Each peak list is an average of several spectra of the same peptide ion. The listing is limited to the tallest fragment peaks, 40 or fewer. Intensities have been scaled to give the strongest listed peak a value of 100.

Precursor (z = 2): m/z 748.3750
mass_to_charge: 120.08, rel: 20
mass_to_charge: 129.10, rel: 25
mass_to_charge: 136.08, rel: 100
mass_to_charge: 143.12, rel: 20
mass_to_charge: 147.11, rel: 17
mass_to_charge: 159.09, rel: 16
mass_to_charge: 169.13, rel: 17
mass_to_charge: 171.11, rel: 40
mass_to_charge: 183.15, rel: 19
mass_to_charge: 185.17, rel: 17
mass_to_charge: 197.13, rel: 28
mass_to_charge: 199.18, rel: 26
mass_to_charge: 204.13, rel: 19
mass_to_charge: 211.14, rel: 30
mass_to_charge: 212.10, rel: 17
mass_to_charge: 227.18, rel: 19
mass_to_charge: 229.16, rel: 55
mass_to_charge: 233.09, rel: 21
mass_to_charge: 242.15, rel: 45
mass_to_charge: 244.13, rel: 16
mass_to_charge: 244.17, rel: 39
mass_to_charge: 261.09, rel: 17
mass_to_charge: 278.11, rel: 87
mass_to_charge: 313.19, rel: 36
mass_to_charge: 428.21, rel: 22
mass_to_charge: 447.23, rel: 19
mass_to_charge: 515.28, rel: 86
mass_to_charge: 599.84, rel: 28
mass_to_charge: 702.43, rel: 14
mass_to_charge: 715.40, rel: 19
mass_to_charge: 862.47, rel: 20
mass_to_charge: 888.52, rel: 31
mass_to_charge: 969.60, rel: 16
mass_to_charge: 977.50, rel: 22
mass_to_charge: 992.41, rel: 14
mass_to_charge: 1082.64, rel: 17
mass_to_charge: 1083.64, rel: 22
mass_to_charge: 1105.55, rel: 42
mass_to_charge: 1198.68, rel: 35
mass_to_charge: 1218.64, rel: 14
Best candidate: YNLGADFSLPAEAK (0.99)
Monoisotopic mass: 1494.7355 Da
Bonds covered: 7 of 13
What each peak is: 136.08 immonium Y; 278.11 b2; 515.28 y5; 242.15 internal-LGA; 1105.55 y11; 129.10 y1-H2O; 977.50 y9; 120.08 immonium F; 862.47 y8; 715.40 y7; 147.11 y1; 261.09 b2-NH3; 1218.64 y12

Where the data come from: This sample is of Escherichia coli origin. The peptide ions were fragmented by HCD.